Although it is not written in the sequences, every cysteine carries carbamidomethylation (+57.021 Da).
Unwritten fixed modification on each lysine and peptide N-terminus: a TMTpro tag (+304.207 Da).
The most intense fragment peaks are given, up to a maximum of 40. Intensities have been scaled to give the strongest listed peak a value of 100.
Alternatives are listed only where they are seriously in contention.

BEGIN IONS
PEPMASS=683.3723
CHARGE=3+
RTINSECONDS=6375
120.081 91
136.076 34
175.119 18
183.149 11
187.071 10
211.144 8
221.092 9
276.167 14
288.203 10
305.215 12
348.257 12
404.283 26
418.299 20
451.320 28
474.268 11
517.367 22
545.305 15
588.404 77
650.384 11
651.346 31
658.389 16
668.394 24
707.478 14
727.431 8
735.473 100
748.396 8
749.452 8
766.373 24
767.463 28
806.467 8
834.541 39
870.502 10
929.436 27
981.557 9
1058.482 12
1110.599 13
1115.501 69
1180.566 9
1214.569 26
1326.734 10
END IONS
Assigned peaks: {"y1+ +R": 175.119, "y2+ +T": 276.167, "y5+ +FVE": 651.346, "y6+ +D": 766.373, "y7+ +Y": 929.436, "y8+ +E": 1058.482, "y9+ +G": 1115.501, "y10+ +V": 1214.569, "b1+ +L": 418.299, "b2+ +V": 517.367, "b3+ +A": 588.404, "b4+ +F": 735.473, "b5+ +V": 834.541, "a4+": 707.478, "internal GE": 187.071, "immonium F": 120.081, "immonium Y": 136.076, "whole tag": 305.215}
Proposed peptide: LVAFVVGEYDFVETR 0.99
Calculated monoisotopic mass: 2047.0951 Da
Error: -0.0 ppm
Matched intensity: 69%
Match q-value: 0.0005
From protein: Aminopeptidase (Npepps, F1M9V7)
Protein positions: 246-260
Precursor neutral mass: 2047.095 Da
Peptide ends: one end was not made by the enzyme

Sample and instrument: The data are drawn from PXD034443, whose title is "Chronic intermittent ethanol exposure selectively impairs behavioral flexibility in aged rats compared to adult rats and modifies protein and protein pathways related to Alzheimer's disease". Source species: Rattus norvegicus. Sample conditions: material: hippocampus; time: young adult (8 weeks old at start); tmt mix: ethanol gavage and water gavage rats; fraction: 9. The proteins were cleaved with trypsin. What were the spectra measured on? Q Exactive HF.